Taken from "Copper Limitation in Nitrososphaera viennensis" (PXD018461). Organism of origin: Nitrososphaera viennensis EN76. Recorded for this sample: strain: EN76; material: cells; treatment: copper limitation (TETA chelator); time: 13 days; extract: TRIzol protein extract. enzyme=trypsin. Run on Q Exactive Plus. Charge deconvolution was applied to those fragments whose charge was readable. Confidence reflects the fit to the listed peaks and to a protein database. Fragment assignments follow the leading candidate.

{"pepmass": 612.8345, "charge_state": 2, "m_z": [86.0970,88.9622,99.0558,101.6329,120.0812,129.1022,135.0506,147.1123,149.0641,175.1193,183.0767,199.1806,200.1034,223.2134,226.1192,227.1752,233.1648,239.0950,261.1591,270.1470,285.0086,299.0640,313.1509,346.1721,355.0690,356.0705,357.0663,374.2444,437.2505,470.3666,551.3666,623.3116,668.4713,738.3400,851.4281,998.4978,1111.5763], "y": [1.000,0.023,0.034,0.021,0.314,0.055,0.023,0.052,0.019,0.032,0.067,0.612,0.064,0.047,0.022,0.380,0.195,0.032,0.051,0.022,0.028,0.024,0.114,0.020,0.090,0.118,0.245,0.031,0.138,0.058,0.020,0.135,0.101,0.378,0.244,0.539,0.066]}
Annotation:
ion	m/z
y1	175.12
y3	437.25
y5	623.31
y6	738.34
y7	851.43
y8	998.50
y9	1111.58
b2	227.18
b3	374.24
a2	199.18
internal LF-CO	233.16
internal LF	261.16
imm(L/I)	86.10
imm(F)	120.08
Proposed peptides: {"ILFLDADYVR": 0.99}
Mods: none
Monoisotopic mass: 1223.6550 Da
Precursor mass error: -0.5 ppm
Source protein: Putative aspartokinase (NVIE_021110, A0A060HLL3)
Position in protein: 376-385
Protein's organism: Nitrososphaera viennensis
Precursor neutral mass: 1223.654 Da